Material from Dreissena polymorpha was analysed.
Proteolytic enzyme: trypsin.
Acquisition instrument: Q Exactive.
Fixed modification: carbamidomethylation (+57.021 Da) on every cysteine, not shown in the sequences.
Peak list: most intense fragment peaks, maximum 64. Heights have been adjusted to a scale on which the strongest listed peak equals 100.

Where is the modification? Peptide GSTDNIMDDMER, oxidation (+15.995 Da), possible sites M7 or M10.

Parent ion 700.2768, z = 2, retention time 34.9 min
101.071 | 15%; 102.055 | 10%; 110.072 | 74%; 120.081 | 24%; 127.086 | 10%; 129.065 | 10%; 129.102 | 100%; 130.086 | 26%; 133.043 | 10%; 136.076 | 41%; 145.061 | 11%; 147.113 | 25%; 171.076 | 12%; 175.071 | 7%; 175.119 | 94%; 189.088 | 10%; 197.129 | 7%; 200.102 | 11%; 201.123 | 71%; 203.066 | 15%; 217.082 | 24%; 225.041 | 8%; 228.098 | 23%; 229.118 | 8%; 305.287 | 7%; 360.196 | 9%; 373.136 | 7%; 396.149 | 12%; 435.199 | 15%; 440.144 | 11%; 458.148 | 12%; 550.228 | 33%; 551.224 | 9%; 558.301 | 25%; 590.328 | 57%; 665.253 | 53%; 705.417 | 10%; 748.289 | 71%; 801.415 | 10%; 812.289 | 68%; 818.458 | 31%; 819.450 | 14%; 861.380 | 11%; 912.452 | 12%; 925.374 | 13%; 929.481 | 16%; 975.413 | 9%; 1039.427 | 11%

Site: M7. Peptide: GSTDNIM(ox)DDMER. The ion evidence from y3+ at 435.199, y4+ at 550.228 and y5+ at 665.253 matches a modified M7 and not a modification on M10.

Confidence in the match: 0.99
Peaks accounted for: {"y1+": 175.119, "y3+": 435.199, "y4+": 550.228, "y5+": 665.253, "y6+": 812.289, "y7+": 925.374, "y8+": 1039.427, "b2+": 145.061, "y6-CH4SO+": 748.289, "y7-CH4SO+": 861.380, "y8-CH4SO+": 975.413, "b3-H2O+": 228.098, "b5-NH3+": 458.148, "imm. E": 102.055}